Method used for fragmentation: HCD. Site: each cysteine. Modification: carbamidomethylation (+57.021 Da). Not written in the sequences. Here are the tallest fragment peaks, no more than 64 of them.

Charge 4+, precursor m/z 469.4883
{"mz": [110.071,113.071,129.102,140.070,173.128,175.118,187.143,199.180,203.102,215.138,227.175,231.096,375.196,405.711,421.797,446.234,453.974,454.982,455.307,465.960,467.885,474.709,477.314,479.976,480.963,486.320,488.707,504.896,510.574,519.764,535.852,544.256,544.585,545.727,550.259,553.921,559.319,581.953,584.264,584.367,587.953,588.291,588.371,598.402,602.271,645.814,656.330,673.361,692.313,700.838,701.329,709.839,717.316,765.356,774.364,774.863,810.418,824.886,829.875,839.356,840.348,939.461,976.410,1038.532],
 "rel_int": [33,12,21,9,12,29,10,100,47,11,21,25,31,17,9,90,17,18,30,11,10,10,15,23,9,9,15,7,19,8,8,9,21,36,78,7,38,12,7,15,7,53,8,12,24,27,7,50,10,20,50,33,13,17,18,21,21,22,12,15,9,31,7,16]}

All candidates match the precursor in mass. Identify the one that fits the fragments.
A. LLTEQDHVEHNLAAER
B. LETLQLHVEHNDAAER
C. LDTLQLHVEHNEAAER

Chosen: A (LLTEQDHVEHNLAAER).

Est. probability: 0.99
Fragment ions:
110.071 H immonium
175.118 y1
187.143 int LT-CO
199.180 a2
203.102 int TE-CO
215.138 int LT
227.175 b2
231.096 int TE
375.196 y3
405.711 y7(2+)
446.234 y4
519.764 y9(2+)
550.259 y14(3+)
559.319 y5
587.953 y15(3+)
588.291 y10(2+)
645.814 y11(2+)
656.330 y6-NH3
673.361 y6
700.838 y12-H2O(2+)
701.329 y12-NH3(2+)
709.839 y12(2+)
765.356 y13-H2O(2+)
774.364 y13(2+)
774.863 y13(2+) M+1
810.418 y7
824.886 y14(2+)
939.461 y8
1038.532 y9